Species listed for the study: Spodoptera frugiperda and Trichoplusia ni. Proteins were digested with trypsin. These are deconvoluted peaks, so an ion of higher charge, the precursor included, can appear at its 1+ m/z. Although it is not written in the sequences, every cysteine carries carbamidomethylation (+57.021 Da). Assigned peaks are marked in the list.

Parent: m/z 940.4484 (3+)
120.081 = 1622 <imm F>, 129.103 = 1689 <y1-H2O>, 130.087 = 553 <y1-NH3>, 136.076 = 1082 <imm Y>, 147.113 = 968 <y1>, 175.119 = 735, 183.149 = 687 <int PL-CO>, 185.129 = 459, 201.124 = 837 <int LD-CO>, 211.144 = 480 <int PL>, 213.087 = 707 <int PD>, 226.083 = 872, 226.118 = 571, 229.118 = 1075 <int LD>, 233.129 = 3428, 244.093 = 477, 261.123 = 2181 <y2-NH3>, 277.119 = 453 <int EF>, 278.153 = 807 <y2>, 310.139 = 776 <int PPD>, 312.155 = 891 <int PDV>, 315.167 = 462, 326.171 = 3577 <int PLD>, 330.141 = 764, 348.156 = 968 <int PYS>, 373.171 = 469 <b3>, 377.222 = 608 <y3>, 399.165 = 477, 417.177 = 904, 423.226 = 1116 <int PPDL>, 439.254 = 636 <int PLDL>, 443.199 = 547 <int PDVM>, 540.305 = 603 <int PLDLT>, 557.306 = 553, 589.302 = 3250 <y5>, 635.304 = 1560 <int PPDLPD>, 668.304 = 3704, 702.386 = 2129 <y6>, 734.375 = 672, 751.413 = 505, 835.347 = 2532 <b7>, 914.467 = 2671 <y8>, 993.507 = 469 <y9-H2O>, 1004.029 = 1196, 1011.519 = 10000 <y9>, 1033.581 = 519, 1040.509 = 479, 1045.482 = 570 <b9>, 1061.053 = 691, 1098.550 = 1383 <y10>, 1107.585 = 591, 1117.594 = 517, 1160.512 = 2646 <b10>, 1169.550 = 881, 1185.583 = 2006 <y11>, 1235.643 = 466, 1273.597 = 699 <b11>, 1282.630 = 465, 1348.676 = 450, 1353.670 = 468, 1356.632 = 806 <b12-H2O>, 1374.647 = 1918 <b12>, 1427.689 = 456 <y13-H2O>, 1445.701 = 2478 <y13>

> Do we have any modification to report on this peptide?
Yes, modified as follows: deamidation on N3.

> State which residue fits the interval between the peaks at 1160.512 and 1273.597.
gap=113.085; residue=leucine or isoleucine (L/I); residue mass=113.084

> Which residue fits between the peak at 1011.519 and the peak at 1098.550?
Gap of 87.031 observed, consistent with residue mass 87.032 for serine (S).

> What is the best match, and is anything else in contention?
1. KEN(deam)GEFEPLDLTPYSSPPDLPDVMK | 95%